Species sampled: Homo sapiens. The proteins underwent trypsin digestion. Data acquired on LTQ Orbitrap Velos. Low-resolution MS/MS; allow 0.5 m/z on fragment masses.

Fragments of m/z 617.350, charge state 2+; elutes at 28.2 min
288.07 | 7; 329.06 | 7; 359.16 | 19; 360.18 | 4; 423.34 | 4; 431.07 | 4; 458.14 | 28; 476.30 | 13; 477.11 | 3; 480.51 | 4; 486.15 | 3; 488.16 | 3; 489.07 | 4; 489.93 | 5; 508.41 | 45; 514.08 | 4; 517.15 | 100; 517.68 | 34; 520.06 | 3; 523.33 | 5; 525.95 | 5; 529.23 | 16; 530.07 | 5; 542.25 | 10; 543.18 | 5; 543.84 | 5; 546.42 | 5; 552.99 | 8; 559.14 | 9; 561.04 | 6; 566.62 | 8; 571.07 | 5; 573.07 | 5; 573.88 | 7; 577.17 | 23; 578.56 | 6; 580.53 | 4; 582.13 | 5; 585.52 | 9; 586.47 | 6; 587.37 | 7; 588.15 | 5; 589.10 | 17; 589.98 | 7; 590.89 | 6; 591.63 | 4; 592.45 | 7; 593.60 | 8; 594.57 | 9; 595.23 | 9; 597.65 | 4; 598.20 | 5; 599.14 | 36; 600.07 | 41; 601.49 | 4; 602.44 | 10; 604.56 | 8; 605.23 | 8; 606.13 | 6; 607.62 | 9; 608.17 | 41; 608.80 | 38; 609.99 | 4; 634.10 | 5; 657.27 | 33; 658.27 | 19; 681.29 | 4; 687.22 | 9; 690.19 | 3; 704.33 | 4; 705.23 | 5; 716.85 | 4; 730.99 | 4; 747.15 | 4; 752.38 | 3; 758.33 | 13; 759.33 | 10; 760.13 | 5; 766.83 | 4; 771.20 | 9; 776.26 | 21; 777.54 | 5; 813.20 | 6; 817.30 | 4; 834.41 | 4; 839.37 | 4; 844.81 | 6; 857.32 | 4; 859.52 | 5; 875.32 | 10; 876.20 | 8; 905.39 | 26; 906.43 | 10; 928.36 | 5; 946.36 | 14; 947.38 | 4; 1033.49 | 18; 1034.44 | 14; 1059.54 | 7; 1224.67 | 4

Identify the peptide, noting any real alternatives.
1. FKTVGITSAPGR (0.99)

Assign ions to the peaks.
608.17: prec-H2O++; 458.14: b4-H2O+; 905.39: b9+; 359.16: b3-H2O+; 758.33: y8+; 476.30: b4+; 906.43: b9+ M+1; 1059.54: b11+; 329.06: y3+; 817.30: b8-NH3+; 839.37: y9-H2O+; 834.41: b8+; 857.32: y9+; 477.11: b4+ M+1